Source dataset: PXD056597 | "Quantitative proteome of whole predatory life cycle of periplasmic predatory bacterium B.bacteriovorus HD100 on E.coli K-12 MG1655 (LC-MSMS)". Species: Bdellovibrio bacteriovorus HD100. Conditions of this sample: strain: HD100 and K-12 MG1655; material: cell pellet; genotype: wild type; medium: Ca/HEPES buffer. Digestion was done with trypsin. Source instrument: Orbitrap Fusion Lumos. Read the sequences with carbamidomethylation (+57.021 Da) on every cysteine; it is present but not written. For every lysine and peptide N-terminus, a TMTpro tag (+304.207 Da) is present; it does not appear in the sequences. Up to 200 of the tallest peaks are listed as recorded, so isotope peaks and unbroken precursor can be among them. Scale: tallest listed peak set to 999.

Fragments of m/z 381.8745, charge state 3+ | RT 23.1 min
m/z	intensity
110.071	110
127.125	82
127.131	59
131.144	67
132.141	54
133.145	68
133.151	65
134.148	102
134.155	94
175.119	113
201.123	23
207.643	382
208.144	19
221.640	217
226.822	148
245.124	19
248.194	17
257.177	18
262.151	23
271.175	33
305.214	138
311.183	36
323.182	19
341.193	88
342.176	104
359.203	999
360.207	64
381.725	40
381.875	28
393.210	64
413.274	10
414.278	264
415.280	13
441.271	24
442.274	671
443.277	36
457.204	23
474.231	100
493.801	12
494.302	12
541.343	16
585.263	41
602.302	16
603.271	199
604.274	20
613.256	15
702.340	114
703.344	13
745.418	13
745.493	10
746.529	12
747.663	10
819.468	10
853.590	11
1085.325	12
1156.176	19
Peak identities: 175.119 -> y1 | 262.151 -> y2 | 359.203 -> y3 | 474.231 -> y4 | 603.271 -> y5 | 702.340 -> y6 | 442.274 -> b1 | 221.640 -> b1 2+ | 541.343 -> b2 | 271.175 -> b2 2+ | 393.210 -> b4 2+ | 245.124 -> y2-NH3 | 341.193 -> y3-H2O | 342.176 -> y3-NH3 | 457.204 -> y4-NH3 | 585.263 -> y5-H2O | 414.278 -> a1 | 381.875 -> prec 3+ | 110.071 -> immonium H | 305.214 -> cleaved tag | 127.125 -> reporter | 127.131 -> reporter | 131.144 -> reporter | 132.141 -> reporter | 133.145 -> reporter | 133.151 -> reporter | 134.148 -> reporter | 134.155 -> reporter | 360.207 -> y3 13C | 415.280 -> a1 13C | 443.277 -> b1 13C | 604.274 -> y5 13C | 703.344 -> y6 13C
ID: HVEDPSR, probability 99%
Theoretical neutral mass: 1142.6005 Da | Intensity explained: 82% | Cleavages seen: 6 of 6 | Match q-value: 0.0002 | Source protein: Putative tRNA (cytidine(34)-2'-O)-methyltransferase (cspR, Q6MR30) | Protein positions: 75-81